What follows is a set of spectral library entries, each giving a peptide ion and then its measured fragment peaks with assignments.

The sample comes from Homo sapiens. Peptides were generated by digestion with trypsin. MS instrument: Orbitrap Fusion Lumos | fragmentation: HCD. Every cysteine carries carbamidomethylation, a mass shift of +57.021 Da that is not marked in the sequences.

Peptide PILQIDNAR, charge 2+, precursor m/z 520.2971
(942.54, 23) [y8]
(829.45, 100) [y7]
(812.43, 4) [y7-NH3]
(794.42, 3)
(716.37, 42) [y6]
(699.35, 11) [y6-NH3]
(698.36, 4) [y6-H2O]
(588.31, 27) [y5]
(583.33, 10)
(475.23, 14) [y4]
(458.19, 3)
(455.27, 4)
(452.29, 5) [b4]
(416.04, 4)
(361.20, 3)
(360.20, 25) [y3]
(360.03, 3)
(349.69, 5) [y6-H2O^2+]
(343.17, 3) [y3-NH3]
(342.18, 4)
(324.23, 7) [b3]
(301.06, 4)
(300.06, 13)
(299.06, 11)
(266.08, 4)
(245.11, 20)
(242.15, 8) [int LQ]
(211.14, 44) [b2]
(183.15, 93) [a2]
(178.40, 17)
(178.38, 30)
(175.12, 9) [y1]
(167.06, 5)
(158.09, 3) [y1-NH3]
(149.04, 3)
(131.12, 3)
(120.08, 4)
(101.07, 3) [imm(Q)]
(92.16, 4)
(86.10, 25) [imm(L/I)]
Probability correct: 0.99

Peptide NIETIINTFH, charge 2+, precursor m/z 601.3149
(974.50, 8) [y8]
(960.54, 9)
(956.49, 8) [y8-H2O]
(845.45, 8) [y7]
(831.50, 13)
(733.32, 5)
(631.33, 9) [y5]
(560.35, 10)
(518.24, 9) [y4]
(472.25, 5)
(404.19, 6) [y3]
(376.22, 8)
(359.17, 33)
(357.18, 6) [b3]
(337.12, 5)
(331.18, 5)
(305.18, 5)
(303.15, 5) [y2]
(252.08, 5)
(250.09, 29)
(244.09, 16)
(242.15, 6)
(228.13, 17) [b2]
(226.08, 11)
(215.14, 8)
(212.10, 32)
(200.14, 55) [a2]
(183.11, 12)
(181.04, 31)
(179.05, 100)
(179.03, 5)
(178.40, 22)
(178.38, 21)
(162.02, 17)
(156.08, 19) [y1]
(155.12, 7)
(135.04, 5)
(133.04, 21)
(120.08, 28) [imm(F)]
(86.10, 38) [imm(L/I)]
Probability correct: 0.99

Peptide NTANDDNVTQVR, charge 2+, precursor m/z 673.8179
(1306.52, 14)
(1131.53, 36) [y10]
(1061.51, 17)
(1060.49, 40) [y9]
(947.47, 14)
(831.44, 23) [y7]
(733.39, 24)
(716.41, 27) [y6]
(645.86, 12)
(602.35, 16)
(569.29, 15)
(503.29, 35) [y4]
(386.21, 21)
(274.19, 15) [y2]
(216.10, 24) [b2]
(211.41, 11)
(198.09, 10) [b2-H2O]
(188.10, 12) [a2]
(181.10, 14)
(178.40, 16)
(178.38, 100)
(175.12, 17) [y1]
(163.98, 11)
(143.08, 14)
(142.07, 9)
(141.33, 10)
(139.08, 9)
(136.08, 22)
(129.10, 11)
(110.07, 26)
(107.39, 7)
Probability correct: 0.99